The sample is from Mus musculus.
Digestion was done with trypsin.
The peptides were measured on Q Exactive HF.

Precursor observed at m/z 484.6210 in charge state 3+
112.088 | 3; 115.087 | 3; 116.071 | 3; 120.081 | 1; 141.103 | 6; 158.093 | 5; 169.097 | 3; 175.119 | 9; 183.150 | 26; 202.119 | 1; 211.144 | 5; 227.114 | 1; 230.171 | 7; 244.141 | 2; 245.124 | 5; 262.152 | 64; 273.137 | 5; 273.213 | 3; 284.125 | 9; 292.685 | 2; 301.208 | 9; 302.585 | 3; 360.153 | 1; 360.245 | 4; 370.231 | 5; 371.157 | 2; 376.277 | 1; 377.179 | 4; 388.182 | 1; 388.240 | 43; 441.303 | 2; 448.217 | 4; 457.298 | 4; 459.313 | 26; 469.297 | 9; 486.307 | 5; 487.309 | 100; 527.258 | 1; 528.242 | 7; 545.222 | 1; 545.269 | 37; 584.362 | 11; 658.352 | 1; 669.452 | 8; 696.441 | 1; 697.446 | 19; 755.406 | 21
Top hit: [+229.1629]-ASVPIPIPADSR, 99%
Formula: C62[13C]4H111N16[15N]O19
Precursor mass error: +4.5 ppm
Protein: Myopalladin (Mypn, Q5DTJ9)
Taxon: Mus musculus
Precursor neutral mass: 1450.841 Da
Order not fixed by the main ion series: none
Fragment matches:
  175.119 y1
  262.152 y2
  377.179 y3
  448.217 y4
  545.269 y5
  273.137 y5++
  658.352 y6
  755.406 y7
  301.208 b1
  388.240 b2
  487.309 b3
  584.362 b4
  697.446 b5
  158.093 y1-NH3
  244.141 y2-H2O
  245.124 y2-NH3
  360.153 y3-NH3
  527.258 y5-H2O
  528.242 y5-NH3
  370.231 b2-H2O
  469.297 b3-H2O
  273.213 a1
  360.245 a2
  459.313 a3
  669.452 a5
  141.103 int. PA-CO
  169.097 int. PA
  183.150 int. PI-CO
  211.144 int. PI
  284.125 int. PAD
  371.157 int. PADS
  112.088 R-NH3 immonium
  230.171 tag ion